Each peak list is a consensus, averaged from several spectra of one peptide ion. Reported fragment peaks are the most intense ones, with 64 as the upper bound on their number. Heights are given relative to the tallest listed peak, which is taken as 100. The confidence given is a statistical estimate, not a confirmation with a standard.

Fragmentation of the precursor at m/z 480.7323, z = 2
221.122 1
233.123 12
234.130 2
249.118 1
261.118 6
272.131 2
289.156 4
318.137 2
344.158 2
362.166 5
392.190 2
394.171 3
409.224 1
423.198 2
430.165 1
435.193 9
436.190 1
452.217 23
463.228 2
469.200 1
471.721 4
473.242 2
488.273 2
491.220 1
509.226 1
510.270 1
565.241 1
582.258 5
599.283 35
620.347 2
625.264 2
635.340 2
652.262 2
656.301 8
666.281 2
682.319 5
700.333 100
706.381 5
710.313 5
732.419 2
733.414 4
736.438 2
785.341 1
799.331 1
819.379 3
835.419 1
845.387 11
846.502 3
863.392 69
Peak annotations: {"700.33": "y6", "863.39": "y7", "599.28": "y5", "452.22": "y4", "233.12": "a2", "845.39": "y7-H2O", "435.19": "y4-NH3", "261.12": "b2", "362.17": "b3", "582.26": "y5-NH3", "682.32": "y6-H2O", "289.16": "y3", "471.72": "precursor-H2O(2+)", "272.13": "y3-NH3", "234.13": "a2 isotope", "344.16": "b3-H2O", "423.20": "y7-H2O(2+)", "436.19": "y4-NH3 isotope", "491.22": "b4-H2O", "469.20": "TFYG internal", "249.12": "TF internal", "221.12": "TF-CO internal", "509.23": "b4"}
Ranking:
#1 PYTFYGGR | 0.99
Modifications: none; Formula: C46H61N11O12; Calculated monoisotopic mass: 959.4501 Da; Cleavages seen: 5 of 7; Residues the ladder does not order: G6-R8

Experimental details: Source species: Zea mays. Spectra were acquired by CID fragmentation.